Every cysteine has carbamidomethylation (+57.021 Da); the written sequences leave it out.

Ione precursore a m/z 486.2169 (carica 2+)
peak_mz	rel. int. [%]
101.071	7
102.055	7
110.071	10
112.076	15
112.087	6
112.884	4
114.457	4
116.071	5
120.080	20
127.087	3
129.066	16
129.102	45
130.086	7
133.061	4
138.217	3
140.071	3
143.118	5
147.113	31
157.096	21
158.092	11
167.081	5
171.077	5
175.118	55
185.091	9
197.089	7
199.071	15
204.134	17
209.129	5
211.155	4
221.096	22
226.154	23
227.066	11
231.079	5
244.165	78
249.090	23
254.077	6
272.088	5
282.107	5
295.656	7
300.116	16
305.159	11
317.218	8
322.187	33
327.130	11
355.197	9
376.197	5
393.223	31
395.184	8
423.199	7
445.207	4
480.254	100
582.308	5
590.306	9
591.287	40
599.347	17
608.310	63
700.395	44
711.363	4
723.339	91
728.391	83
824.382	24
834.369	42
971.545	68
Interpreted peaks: 175.118 [y1], 322.187 [y2], 393.223 [y3], 480.254 [y4], 608.310 [y5], 723.339 [y6], 824.382 [y7], 249.090 [b2], 158.092 [y1-NH3], 305.159 [y2-NH3], 376.197 [y3-NH3], 590.306 [y5-H2O], 591.287 [y5-NH3], 295.656 [y5-H2O 2+], 185.091 [b2-CH4SO], 231.079 [b2-H2O], 300.116 [b3-CH4SO], 221.096 [a2], 101.071 [immonium Q], 112.087 [immonium R-NH3], 120.080 [immonium F]
Match: M[+15.9949]TDQSAFR
P(correct): 0.99
Modifications: oxidation on M1 | Formula: C39H62N12O15S | Theoretical neutral mass: 970.4178 Da | Precursor mass error: +1.5 ppm | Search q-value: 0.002

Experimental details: Protease: trypsin. Instrument for these spectra: Q Exactive. Multiply charged fragments may be listed at their singly charged m/z, since the data were charge-deconvoluted.